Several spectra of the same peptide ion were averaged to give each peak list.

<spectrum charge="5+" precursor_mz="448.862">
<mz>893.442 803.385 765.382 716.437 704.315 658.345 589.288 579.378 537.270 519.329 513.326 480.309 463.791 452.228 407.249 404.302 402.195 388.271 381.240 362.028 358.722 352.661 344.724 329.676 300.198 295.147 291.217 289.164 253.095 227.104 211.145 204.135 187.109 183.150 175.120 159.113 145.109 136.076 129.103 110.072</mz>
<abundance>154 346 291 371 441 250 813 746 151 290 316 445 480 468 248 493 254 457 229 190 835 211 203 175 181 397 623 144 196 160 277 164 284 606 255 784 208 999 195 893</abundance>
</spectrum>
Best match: [iTRAQ4plex]-HVVVHPIVLLSVVDHYNR
Assignment confidence: confident, 99%
Elemental formula: C101[13C]3H166N29[15N]O25; Explained intensity: 75%; Bonds covered: 13 of 17; Order taken from the database: H1-V2, L9-V12
Assigned peaks: 110.072: immonium H; 136.076: immonium Y; 145.109: cleaved tag; 159.113: int SV-CO; 175.120: y(1); 183.150: int PI-CO; 187.109: int SV; 211.145: int PI; 253.095: int DH; 289.164: y(2); 295.147: y(4)^2; 300.198: int LSV; 352.661: y(5)^2; 358.722: b(5)^2; 381.240: b(2); 402.195: y(6)^2; 407.249: b(6)^2; 452.228: y(3); 463.791: b(7)^2; 480.309: b(3); 513.326: b(8)^2; 579.378: b(4); 589.288: y(4); 704.315: y(5); 716.437: b(5); 803.385: y(6)

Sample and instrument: Organism(s): Plasmodium falciparum. Ions fragmented via HCD.